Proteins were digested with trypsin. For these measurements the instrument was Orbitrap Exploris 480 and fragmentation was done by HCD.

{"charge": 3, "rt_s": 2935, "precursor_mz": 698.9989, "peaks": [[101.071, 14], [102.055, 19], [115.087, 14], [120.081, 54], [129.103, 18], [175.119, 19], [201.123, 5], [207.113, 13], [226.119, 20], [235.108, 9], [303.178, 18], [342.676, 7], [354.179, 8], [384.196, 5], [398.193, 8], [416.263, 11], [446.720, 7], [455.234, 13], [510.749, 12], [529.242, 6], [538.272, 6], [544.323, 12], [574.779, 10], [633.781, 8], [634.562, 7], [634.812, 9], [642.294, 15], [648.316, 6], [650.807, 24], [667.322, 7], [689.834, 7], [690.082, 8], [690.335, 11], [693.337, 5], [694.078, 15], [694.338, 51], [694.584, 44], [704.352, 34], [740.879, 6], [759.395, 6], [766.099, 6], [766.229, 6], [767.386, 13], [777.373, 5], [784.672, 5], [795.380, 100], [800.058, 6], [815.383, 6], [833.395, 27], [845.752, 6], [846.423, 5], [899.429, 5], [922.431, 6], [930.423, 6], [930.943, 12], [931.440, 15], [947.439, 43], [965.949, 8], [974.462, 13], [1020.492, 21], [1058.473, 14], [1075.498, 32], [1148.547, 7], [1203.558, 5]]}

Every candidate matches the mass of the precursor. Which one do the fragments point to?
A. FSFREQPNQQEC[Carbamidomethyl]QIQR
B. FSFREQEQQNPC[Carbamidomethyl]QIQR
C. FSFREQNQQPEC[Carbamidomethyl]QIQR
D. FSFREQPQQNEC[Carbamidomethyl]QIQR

Candidate D. Match counts for b and y ions: 16 for A, 13 for B, 14 for C and 21 for D.

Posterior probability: 99%
Labelled peaks: Q immonium at 101.071, E immonium at 102.055, F immonium at 120.081, y1 at 175.119, a2 at 207.113, int QP at 226.119, b2 at 235.108, y2 at 303.178, a3 at 354.179, b6^2 at 398.193, y3 at 416.263, b7^2 at 446.720, b8^2 at 510.749, y8-H2O^2 at 529.242, y4 at 544.323, b9^2 at 574.779, y10-NH3^2 at 642.294, y10^2 at 650.807, b5 at 667.322, y5 at 704.352, a6 at 767.386, b6-H2O at 777.373, b6 at 795.380, y6-H2O at 815.383, y6 at 833.395, y14-NH3^2 at 922.431, y14^2 at 930.943, y14^2+i at 931.440, y7 at 947.439, y15-NH3^2 at 965.949, y15^2 at 974.462, b8 at 1020.492, y8-NH3 at 1058.473, y8 at 1075.498, b9 at 1148.547, y9 at 1203.558